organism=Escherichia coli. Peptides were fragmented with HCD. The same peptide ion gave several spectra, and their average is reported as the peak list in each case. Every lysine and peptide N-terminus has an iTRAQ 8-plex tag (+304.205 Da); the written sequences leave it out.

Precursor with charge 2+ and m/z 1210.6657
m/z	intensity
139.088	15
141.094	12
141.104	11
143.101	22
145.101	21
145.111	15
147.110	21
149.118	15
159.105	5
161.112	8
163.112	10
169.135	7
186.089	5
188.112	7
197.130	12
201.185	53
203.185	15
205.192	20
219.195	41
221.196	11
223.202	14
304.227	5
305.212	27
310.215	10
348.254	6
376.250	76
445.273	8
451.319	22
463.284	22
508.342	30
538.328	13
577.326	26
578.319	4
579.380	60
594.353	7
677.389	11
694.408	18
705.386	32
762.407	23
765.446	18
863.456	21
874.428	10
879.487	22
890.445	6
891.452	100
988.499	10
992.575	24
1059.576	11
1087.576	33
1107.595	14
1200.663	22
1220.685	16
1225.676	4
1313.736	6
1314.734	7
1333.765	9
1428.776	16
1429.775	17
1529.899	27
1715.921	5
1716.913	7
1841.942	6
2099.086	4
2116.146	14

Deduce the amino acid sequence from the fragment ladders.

For precursor m/z 1210.6657 and charge 2+: neutral mass 2419.317 Da.

y ions in order from the C-terminus, measured from water plus a proton (19.018):
y1 451.319: +432.301 = K(+304.21)
y2 508.342: +57.023 = G
y3 579.380: +71.038 = A
y4 694.408: +115.028 = D
y5 765.446: +71.038 = A
y6 879.487: +114.041 = N
y7 992.575: +113.088 = L/I
y8 1107.595: +115.020 = D
y9 1220.685: +113.090 = L/I
y10 1333.765: +113.080 = L/I
y12 1529.899: +196.134 = perhaps P + V (order unknown)
Subtracting the last y ion from MH+: 890.43 = an unresolved gap

From the N-terminus, the b series, with one proton (1.007) as its origin:
b1 376.250: +375.243 = A with the terminal +304.21
b2 463.284: +87.034 = S
b3 577.326: +114.042 = N
b4 705.386: +128.060 = Q
b5 762.407: +57.021 = G
b6 891.452: +129.045 = E
b7 988.499: +97.047 = P
b8 1087.576: +99.077 = V
b9 1200.663: +113.087 = L/I
b10 1313.736: +113.073 = L/I
b11 1428.776: +115.040 = D

Matched to ASNQGEPVILDINADAGK, 2419.317 Da calc. The ladders do not distinguish L from I.

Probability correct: 99%
Fragment annotation: 169.135 [int PV-CO]; 186.089 [int QG]; 197.130 [int PV]; 305.212 [cleaved tag]; 310.215 [int PVI]; 348.254 [a_1]; 376.250 [b_1]; 445.273 [b_2-H2O]; 451.319 [y_1]; 463.284 [b_2]; 508.342 [y_2]; 538.328 [int PVILD]; 577.326 [b_3]; 578.319 [b_3 isotope]; 579.380 [y_3]; 677.389 [y_4-NH3]; 694.408 [y_4]; 705.386 [b_4]; 762.407 [b_5]; 765.446 [y_5]; 863.456 [a_6]; 874.428 [b_6-NH3]; 879.487 [y_6]; 891.452 [b_6]; 988.499 [b_7]; 992.575 [y_7]; 1059.576 [a_8]; 1087.576 [b_8]; 1107.595 [y_8]; 1200.663 [b_9]; 1220.685 [y_9]; 1313.736 [b_10]; 1314.734 [b_10 isotope]; 1333.765 [y_10]; 1428.776 [b_11]; 1429.775 [b_11 isotope]; 1529.899 [y_12]; 1841.942 [b_15]